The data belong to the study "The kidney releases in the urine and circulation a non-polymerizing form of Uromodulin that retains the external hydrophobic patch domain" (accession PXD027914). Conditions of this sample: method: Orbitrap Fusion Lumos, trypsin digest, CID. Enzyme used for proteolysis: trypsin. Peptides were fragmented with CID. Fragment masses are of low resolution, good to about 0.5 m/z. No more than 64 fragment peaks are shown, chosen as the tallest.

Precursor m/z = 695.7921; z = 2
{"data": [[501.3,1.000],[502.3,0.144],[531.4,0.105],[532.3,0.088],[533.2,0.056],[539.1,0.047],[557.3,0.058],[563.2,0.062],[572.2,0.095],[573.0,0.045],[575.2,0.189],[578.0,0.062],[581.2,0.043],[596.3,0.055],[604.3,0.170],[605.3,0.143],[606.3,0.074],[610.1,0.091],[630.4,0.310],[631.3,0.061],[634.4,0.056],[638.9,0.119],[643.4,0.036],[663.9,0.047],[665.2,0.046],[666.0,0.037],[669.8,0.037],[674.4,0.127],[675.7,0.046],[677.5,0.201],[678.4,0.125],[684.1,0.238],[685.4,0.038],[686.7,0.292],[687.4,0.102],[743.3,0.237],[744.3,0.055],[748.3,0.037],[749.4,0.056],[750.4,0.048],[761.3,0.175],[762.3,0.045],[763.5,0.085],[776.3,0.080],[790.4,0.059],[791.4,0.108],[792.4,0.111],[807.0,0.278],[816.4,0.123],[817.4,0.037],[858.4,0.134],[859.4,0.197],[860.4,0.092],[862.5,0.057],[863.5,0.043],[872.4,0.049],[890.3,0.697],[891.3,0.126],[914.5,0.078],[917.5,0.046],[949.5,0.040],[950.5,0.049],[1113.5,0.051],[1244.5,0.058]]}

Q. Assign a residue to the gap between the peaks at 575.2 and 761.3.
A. Gap of 186.1 observed, consistent with residue mass 186.1 for tryptophan (W).

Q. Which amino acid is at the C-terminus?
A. Lysine, written K.

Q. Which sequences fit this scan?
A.
  [Carbamyl]-AEDDTWEPEQK, good, 90%

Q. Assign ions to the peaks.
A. 501.3 y4, 890.3 b7, 630.4 y5, 686.7 precursor-H2O(2+), 743.3 b6-H2O, 575.2 b5, 761.3 b6, 502.3 y4 M+1, 891.3 b7 M+1, 816.4 y6, 638.9 y10(2+), 631.3 y5 M+1, 1244.5 b10, 557.3 b5-H2O, 744.3 b6-H2O M+1, 872.4 b7-H2O, 917.5 y7, 762.3 b6 M+1, 817.4 y6 M+1

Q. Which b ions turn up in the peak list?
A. b5, b6, b7 and b10.

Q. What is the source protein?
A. Pro-epidermal growth factor (EGF, P01133), residues 306 to 316.

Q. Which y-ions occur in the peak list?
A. y4, y5, y6, y7 and y10.